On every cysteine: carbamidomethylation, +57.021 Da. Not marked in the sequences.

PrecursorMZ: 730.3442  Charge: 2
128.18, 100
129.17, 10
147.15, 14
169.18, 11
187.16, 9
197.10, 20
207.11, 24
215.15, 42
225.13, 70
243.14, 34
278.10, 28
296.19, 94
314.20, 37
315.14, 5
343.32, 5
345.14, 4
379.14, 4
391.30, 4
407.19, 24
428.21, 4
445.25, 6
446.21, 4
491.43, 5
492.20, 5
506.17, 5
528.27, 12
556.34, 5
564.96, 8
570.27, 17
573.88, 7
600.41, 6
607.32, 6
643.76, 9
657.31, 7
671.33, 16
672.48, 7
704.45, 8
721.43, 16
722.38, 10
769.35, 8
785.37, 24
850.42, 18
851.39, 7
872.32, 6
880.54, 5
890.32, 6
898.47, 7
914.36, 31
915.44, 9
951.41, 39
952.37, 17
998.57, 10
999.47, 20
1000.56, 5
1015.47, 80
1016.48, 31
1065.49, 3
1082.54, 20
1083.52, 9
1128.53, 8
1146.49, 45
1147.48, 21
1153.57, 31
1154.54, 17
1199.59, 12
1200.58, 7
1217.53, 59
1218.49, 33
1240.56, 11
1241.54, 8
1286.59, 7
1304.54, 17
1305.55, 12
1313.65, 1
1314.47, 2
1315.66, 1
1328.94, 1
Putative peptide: (+42.01)-LSAMTENTYLM(+15.99)K
Confidence in the match: medium, 70%
Identified fragments: a1 (128.18), y1 (147.15), a2 (215.15), b2-H2O (225.13), b2 (243.14), b3-H2O (296.19), b3 (314.20), y3 (407.19), b4-NH3 (428.21), b4 (445.25), b5-H2O (528.27), y4 (570.27), y9(2+) (573.88), y10-H2O(2+) (600.41), y11-H2O(2+) (643.76), b6-H2O (657.31), y5 (671.33), y5+i (672.48), parent-H2O(2+) (721.43), y6 (785.37), b8-H2O (872.32), b8 (890.32), y7 (914.36), y7+i (915.44), y8 (1015.47), y8+i (1016.48), y9-H2O (1128.53), y9 (1146.49), y9+i (1147.48), y10-H2O (1199.59), y10 (1217.53), y10+i (1218.49), y11-H2O (1286.59), y11 (1304.54), y11+i (1305.55), b11 (1313.65)

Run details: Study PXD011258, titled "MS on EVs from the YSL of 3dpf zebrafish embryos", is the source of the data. The sample was prepared from Danio rerio. Recorded for this sample: material: extracellular vesicles. The enzyme used for digestion was trypsin. Acquisition details: instrument LTQ Orbitrap, fragmentation HCD. MS2 resolution: low (0.5 m/z tolerance).